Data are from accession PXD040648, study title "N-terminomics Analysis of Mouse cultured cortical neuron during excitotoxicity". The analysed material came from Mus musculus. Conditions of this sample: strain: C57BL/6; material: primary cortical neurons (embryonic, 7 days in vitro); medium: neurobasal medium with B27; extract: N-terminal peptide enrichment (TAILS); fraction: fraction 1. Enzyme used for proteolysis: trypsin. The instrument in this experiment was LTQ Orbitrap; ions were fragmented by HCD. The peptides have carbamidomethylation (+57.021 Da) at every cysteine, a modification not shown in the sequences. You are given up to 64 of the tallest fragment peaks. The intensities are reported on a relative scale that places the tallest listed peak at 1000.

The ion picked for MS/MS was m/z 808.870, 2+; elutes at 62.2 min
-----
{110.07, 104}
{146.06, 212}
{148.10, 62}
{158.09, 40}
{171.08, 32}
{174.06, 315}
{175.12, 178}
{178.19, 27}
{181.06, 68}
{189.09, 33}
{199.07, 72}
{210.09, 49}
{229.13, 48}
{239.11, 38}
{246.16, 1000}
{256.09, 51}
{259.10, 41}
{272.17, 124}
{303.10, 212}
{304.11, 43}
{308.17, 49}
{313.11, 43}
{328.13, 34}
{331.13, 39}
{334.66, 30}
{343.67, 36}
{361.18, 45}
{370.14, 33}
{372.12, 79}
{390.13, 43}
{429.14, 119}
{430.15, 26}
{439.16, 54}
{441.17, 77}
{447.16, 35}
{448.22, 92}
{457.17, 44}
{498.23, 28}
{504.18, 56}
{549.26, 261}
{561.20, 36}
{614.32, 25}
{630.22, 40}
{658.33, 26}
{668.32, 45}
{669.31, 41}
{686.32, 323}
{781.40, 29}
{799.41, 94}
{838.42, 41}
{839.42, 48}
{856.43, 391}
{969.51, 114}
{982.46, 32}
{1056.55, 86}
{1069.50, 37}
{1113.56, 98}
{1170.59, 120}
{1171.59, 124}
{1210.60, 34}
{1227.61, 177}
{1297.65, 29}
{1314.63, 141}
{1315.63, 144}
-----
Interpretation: (ac)-MESGGGSLGLHTSDAR
Certainty: very strong
Not ruled out: none
Mods: acetylation on the N-terminus; Formula: C64H105N21O26S; Theoretical neutral mass: 1615.7260 Da; Explained intensity: 81%; Bonds covered: 15 of 15; Measured neutral mass: 1615.725 Da
Identified fragments: 246.16 [y2], 856.43 [y8], 686.32 [y6], 174.06 [b1], 549.26 [y5], 146.06 [a1], 303.10 [b2], 175.12 [y1], 1227.61 [y13], 1315.63 [y14 iso1], 1314.63 [y14], 1171.59 [y12 iso1], 1170.59 [y12], 429.14 [b4-H2O], 969.51 [y9], 110.07 [imm(H)], 1113.56 [y11], 799.41 [y7], 448.22 [y4], 1056.55 [y10], 372.12 [b3-H2O], 504.18 [b5], 308.17 [int. GLH], 229.13 [y2-NH3], 668.32 [y6-H2O], 361.18 [y3], 390.13 [b3], 838.42 [y8-H2O], 259.10 [int. SGGG], 630.22 [b7-H2O], 158.09 [y1-NH3], 331.13 [int. ESGG], 239.11 [int. HT], 561.20 [b6], 447.16 [b4], 189.09 [int. TS], 171.08 [int. TS-H2O]